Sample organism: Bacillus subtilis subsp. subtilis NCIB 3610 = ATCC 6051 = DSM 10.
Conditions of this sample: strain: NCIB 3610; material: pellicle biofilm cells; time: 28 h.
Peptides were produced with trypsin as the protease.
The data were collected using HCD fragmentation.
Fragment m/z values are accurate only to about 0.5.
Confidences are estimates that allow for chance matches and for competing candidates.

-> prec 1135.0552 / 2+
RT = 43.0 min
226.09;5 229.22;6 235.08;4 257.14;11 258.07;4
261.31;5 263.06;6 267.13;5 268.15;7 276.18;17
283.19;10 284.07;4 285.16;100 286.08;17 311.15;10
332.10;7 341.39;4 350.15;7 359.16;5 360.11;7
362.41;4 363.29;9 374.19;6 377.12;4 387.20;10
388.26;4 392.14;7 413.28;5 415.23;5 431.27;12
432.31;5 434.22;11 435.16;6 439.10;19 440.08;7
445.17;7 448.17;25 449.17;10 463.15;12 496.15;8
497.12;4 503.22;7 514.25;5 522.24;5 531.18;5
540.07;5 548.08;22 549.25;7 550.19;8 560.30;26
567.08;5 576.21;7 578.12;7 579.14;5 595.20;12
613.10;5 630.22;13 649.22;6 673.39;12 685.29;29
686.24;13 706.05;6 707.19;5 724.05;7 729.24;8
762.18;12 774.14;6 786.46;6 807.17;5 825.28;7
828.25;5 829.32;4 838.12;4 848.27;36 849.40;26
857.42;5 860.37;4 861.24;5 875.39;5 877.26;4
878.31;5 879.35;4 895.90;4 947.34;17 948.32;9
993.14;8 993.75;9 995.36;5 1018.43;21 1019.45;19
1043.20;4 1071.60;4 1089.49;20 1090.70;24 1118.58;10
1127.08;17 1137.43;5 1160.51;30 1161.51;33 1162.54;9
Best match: NAVYFQTAVDAAAVYHNASTR
Estimated confidence: almost certain, 99%
Could also be: none
Calculated monoisotopic mass: 2268.0923 Da
Share of listed intensity explained: 43%
Protein: Gamma-glutamyl phosphate reductase (proA, P39821)
Precursor neutral mass: 2268.096 Da
Order not fixed by the main ion series: N1-V3, Q6-D10, A18-S19, T20-R21
Marked peaks:
257.14,a(3)
267.13,b(3)-H2O
268.15,b(3)-NH3
276.18,y(2)
285.16,b(3)
431.27,b(4)-NH3
434.22,y(4)
448.17,b(4)
449.17,b(4) isotope
531.18,y(5)-NH3
548.08,y(5)
549.25,y(5) isotope
578.12,b(5)-NH3
595.20,b(5)
685.29,y(6)
686.24,y(6) isotope
848.27,y(7)
877.26,b(8)-H2O
878.31,b(8)-NH3
947.34,y(8)
948.32,y(8) isotope
993.14,y(18) 2+
1018.43,y(9)
1089.49,y(10)
1160.51,y(11)